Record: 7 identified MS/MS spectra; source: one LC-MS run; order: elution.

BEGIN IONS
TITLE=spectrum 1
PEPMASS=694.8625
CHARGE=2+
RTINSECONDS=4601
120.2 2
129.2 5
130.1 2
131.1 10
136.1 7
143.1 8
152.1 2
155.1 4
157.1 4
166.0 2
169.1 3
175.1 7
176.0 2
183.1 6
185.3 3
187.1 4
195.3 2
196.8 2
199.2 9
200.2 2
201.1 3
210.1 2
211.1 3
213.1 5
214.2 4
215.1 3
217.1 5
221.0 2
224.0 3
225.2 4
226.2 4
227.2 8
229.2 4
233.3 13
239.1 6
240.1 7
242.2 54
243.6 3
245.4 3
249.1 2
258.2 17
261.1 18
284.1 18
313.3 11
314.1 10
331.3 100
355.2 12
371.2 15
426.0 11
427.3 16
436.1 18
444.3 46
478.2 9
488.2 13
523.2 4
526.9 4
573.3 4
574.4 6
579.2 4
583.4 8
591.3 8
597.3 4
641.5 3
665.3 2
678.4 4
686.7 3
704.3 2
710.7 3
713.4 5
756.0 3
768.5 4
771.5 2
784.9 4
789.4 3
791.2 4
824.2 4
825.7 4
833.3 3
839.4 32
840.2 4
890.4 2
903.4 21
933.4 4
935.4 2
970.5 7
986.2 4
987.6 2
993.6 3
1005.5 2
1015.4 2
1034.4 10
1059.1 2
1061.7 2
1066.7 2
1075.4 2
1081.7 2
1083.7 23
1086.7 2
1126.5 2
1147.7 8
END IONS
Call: IQIMPQVWAM[Oxidation]R
Estimated confidence: almost certain, 99%
Could also be: none
Modifications: oxidation on M10
Bond coverage: 6 of 10
Species: Mycolicibacterium smegmatis
Residues the ladder does not order: I1-Q2, V7-M10
Matched peaks:
* 175.1 = y1
* 678.4 = y5
* 903.4 = y7
* 1034.4 = y8
* 1147.7 = y9
* 242.2 = b2
* 355.2 = b3
* 583.4 = b5
* 157.1 = y1-18
* 789.4 = y6-17
* 225.2 = b2-17

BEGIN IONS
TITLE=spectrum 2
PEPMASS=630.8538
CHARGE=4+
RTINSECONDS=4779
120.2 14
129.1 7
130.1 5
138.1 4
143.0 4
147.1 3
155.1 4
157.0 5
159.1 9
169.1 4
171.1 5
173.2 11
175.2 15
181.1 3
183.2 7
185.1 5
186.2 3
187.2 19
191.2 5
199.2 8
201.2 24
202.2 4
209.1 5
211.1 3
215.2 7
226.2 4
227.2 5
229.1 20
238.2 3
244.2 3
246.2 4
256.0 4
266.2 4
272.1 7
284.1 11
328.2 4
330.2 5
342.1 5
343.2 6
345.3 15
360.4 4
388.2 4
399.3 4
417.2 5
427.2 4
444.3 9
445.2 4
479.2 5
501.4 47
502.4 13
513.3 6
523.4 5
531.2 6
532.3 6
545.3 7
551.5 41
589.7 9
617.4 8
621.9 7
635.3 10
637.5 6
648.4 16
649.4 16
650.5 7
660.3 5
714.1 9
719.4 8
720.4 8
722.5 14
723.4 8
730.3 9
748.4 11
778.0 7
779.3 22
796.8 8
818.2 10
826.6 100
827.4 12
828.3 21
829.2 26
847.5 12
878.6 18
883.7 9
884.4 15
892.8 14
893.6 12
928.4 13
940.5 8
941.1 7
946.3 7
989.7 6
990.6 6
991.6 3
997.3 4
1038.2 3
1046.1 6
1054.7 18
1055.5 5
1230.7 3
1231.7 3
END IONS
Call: EPSTHTIVVLGRPITAEAFGVVAR
Estimated confidence: almost certain, 99%
Could also be: none
Modifications: none
Bond coverage: 11 of 23
Species: Mycolicibacterium smegmatis
Residues the ladder does not order: E1-P2, S3-V9, G11-R12, P13-E17
Matched peaks:
* 175.2 = y1
* 246.2 = y2
* 345.3 = y3
* 173.2 = y3^2+
* 444.3 = y4
* 501.4 = y5
* 648.4 = y6
* 719.4 = y7
* 1230.7 = y12
* 722.5 = y14^2+
* 779.3 = y15^2+
* 227.2 = b2
* 229.1 = y2-17
* 328.2 = y3-17
* 209.1 = b2-18
* 635.3 = b6-18
* 748.4 = b7-18
* 847.5 = b8-18
* 892.8 = b17-18^2+
* 199.2 = a2
* 828.3 = b16-18^2+ or y16^2+
* 120.2 = imm. F
* 502.4 = y5 M+1

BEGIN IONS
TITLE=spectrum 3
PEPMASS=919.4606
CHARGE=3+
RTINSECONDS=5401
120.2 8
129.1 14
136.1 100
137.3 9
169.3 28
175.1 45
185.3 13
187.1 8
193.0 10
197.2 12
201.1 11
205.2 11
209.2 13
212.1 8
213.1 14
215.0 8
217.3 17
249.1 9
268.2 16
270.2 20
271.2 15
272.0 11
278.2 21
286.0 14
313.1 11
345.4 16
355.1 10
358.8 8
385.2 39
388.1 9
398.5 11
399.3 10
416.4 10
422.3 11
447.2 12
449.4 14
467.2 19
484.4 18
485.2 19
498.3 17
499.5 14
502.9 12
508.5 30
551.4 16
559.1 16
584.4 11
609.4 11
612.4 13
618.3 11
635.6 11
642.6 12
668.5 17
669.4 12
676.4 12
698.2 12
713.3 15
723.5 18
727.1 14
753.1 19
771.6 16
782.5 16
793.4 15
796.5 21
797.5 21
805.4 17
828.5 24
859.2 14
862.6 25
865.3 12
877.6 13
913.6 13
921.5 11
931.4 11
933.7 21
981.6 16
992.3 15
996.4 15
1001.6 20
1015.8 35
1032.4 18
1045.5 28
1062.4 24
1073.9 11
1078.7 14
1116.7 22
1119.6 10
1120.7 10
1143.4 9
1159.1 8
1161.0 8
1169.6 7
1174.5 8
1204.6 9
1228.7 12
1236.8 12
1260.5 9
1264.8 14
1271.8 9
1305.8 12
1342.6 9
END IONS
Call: SEIDRSELADMFSGVDAHQAIPVIR
Estimated confidence: almost certain, 98%
Could also be: none
Modifications: none
Bond coverage: 11 of 24
Species: Mycolicibacterium smegmatis
Residues the ladder does not order: S1-E2, I3-R5, S6-A9, M11-F12, S13-V15, D16-A17, A20-I21, P22-I24
Matched peaks:
* 175.1 = y1
* 484.4 = y4
* 668.5 = y6
* 796.5 = y7
* 933.7 = y8
* 1119.6 = y10
* 1078.7 = y20^2+
* 217.3 = b2
* 1001.6 = b9
* 1116.7 = b10
* 559.1 = b10^2+
* 698.2 = b12^2+
* 584.4 = b5-17
* 120.2 = imm. F

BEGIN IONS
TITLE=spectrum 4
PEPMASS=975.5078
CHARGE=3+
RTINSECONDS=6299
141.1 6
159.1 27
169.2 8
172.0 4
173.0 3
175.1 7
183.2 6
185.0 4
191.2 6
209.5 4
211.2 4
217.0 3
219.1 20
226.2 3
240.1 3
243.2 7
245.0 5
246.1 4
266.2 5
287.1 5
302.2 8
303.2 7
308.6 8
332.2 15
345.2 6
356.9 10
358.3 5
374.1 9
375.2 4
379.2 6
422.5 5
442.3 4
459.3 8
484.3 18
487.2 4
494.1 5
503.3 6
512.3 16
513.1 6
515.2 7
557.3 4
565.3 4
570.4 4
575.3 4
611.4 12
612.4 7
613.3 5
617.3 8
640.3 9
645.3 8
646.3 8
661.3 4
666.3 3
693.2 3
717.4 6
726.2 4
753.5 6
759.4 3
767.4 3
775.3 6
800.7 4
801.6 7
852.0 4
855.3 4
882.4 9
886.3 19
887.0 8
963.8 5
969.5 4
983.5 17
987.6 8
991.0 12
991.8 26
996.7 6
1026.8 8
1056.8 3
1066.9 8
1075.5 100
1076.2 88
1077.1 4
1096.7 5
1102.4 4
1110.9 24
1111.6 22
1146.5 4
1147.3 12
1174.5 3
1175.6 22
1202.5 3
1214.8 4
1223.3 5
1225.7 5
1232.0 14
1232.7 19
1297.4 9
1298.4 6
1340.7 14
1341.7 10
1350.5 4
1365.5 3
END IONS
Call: FALMNGAAPAPLPAASELTDADRWILGR
Estimated confidence: almost certain, 99%
Could also be: none
Modifications: none
Bond coverage: 10 of 27
Species: Mycolicibacterium smegmatis
Residues the ladder does not order: F1-A2, N5-A7, P11-L12, P13-I25, L26-G27
Matched peaks:
* 175.1 = y1
* 345.2 = y3
* 886.3 = y16^2+
* 991.0 = y18^2+
* 1026.8 = y19^2+
* 1075.5 = y20^2+
* 1110.9 = y21^2+
* 1232.0 = y24^2+
* 1297.4 = y25^2+
* 219.1 = b2
* 332.2 = b3
* 191.2 = a2
* 159.1 = imm. W

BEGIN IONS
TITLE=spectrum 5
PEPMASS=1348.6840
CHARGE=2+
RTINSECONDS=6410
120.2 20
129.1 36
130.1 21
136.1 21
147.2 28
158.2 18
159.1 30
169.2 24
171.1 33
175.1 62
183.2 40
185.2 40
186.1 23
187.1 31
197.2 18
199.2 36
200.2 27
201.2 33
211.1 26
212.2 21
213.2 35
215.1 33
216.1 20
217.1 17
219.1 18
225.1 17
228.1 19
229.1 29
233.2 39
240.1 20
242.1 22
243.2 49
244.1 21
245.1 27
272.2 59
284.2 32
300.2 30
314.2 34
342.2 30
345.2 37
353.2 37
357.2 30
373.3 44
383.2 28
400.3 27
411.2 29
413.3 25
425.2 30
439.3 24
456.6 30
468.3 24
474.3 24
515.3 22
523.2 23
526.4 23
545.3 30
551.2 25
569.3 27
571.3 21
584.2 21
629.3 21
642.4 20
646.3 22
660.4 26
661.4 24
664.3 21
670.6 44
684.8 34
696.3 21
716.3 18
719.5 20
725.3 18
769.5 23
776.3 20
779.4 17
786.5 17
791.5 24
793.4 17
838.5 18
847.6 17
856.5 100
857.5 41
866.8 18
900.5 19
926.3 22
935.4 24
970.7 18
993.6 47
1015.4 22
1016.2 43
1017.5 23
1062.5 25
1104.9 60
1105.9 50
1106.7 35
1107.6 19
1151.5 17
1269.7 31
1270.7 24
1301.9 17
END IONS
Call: IEFFGDEIEALYYLHPLTGDVVR
Estimated confidence: almost certain, 99%
Could also be: none
Modifications: none
Bond coverage: 10 of 22
Species: Mycolicibacterium smegmatis
Residues the ladder does not order: I1-E2, F3-A10, L11-Y12, P16-L17, G19-D20
Matched peaks:
* 175.1 = y1
* 373.3 = y3
* 545.3 = y5
* 646.3 = y6
* 856.5 = y8
* 993.6 = y9
* 1106.7 = y10
* 1269.7 = y11
* 243.2 = b2
* 1151.5 = b10
* 225.1 = b2-18
* 1062.5 = b9-18
* 215.1 = a2
* 838.5 = b7 or y8-18
* 120.2 = imm. F
* 136.1 = imm. Y
* 857.5 = y8 M+1
* 1107.6 = y10 M+1
* 1270.7 = y11 M+1

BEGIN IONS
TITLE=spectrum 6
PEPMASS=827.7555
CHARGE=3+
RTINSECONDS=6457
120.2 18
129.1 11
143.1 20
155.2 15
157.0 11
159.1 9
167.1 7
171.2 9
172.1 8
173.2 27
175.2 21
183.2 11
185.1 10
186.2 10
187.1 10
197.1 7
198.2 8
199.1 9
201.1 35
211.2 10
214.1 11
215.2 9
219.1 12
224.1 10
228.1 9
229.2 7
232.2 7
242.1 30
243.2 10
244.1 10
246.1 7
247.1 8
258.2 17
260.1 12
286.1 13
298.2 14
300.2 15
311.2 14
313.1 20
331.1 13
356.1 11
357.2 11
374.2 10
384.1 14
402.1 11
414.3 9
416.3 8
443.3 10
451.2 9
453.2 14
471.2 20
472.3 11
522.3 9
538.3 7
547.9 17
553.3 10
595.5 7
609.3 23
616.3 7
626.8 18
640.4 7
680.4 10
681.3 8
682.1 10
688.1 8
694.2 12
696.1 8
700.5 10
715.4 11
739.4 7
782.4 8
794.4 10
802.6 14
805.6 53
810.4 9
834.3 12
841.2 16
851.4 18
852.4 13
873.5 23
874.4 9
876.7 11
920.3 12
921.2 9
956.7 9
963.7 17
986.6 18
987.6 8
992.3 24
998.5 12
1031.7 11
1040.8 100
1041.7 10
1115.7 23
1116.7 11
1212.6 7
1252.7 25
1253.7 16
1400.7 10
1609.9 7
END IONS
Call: AADGSPGSSAAPLFHEIASWLLQR
Estimated confidence: almost certain, 99%
Could also be: none
Modifications: none
Bond coverage: 18 of 23
Species: Mycolicibacterium smegmatis
Residues the ladder does not order: G4-S5, P12-L13, W20-L21, L22-Q23
Matched peaks:
* 175.2 = y1
* 416.3 = y3
* 715.4 = y5
* 802.6 = y6
* 873.5 = y7
* 986.6 = y8
* 1115.7 = y9
* 1252.7 = y10
* 700.5 = y11^2+
* 1609.9 = y13
* 805.6 = y13^2+
* 841.2 = y14^2+
* 876.7 = y15^2+
* 920.3 = y16^2+
* 963.7 = y17^2+
* 992.3 = y18^2+
* 1040.8 = y19^2+
* 143.1 = b2
* 258.2 = b3
* 402.1 = b5
* 286.1 = y2-17
* 1031.7 = y19-18^2+
* 384.1 = b5-18
* 538.3 = b7-18
* 739.4 = b16-18^2+
* 374.2 = a5
* 471.2 = a6
* 120.2 = imm. F
* 159.1 = imm. W
* 874.4 = y7 M+1
* 987.6 = y8 M+1
* 1116.7 = y9 M+1
* 1253.7 = y10 M+1

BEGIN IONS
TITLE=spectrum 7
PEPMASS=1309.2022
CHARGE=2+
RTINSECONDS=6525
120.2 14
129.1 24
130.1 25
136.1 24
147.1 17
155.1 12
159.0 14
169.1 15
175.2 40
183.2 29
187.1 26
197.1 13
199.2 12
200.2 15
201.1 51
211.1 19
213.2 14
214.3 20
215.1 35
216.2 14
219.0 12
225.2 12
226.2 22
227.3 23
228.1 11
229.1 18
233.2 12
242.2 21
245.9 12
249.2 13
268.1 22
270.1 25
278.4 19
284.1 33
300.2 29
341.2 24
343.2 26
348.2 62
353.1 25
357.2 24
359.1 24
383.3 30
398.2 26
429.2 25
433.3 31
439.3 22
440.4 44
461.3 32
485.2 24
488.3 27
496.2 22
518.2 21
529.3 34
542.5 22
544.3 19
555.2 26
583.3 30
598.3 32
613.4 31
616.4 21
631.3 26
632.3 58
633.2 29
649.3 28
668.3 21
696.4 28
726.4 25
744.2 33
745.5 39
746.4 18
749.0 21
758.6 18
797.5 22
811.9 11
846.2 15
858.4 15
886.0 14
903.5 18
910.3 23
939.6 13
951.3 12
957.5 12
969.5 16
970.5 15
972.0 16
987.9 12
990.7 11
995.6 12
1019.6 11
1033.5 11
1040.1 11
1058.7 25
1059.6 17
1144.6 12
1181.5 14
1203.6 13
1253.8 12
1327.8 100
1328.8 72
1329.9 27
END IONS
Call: AEFLSTLADTLQPGDSLLLGTDLVK
Estimated confidence: almost certain, 99%
Could also be: none
Modifications: none
Bond coverage: 10 of 24
Species: Mycolicibacterium smegmatis
Residues the ladder does not order: A1-E2, S5-T6, L7-Q12, P13-D15, S16-L17, G20-V24
Matched peaks:
* 147.1 = y1
* 632.3 = y6
* 745.5 = y7
* 858.4 = y8
* 1058.7 = y10
* 1327.8 = y13
* 201.1 = b2
* 348.2 = b3
* 461.3 = b4
* 649.3 = b6
* 129.1 = y1-18
* 130.1 = y1-17
* 229.1 = y2-17
* 631.3 = b6-18
* 1144.6 = b11-18
* 433.3 = a4
* 120.2 = imm. F
* 633.2 = y6 M+1
* 746.4 = y7 M+1
* 1059.6 = y10 M+1
* 1328.8 = y13 M+1

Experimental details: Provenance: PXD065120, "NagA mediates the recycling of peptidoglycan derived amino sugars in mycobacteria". The sample comes from Mycolicibacterium smegmatis. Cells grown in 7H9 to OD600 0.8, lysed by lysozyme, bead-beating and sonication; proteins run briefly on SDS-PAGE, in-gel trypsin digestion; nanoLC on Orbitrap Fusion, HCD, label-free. Conditions of this sample: material: whole cells; medium: Middlebrook 7H9; time: mid-exponential phase (OD600 0.8); genotype: wild type. Peptides were generated by digestion with trypsin. Instrument = Orbitrap Fusion. Low-resolution MS/MS; allow 0.5 m/z on fragment masses.